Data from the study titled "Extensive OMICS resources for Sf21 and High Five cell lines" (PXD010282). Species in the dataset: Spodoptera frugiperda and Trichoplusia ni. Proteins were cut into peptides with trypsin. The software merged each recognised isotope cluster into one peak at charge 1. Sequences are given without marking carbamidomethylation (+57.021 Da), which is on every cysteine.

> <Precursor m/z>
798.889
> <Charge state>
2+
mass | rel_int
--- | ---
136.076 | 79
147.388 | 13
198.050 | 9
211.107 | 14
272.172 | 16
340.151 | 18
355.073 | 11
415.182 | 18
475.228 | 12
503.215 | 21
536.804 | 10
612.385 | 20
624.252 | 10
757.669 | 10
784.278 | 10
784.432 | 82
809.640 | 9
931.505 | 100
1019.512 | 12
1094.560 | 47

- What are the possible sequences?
  [Gln->pyro-Glu]-QVEYYFGDLNLPR
ID confidence: very strong

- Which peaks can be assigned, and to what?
  y2: 272.172
y5: 612.385
y7: 784.432
y8: 931.505
y9: 1094.560
b2: 211.107
b3: 340.151
b4: 503.215
imm Y: 136.076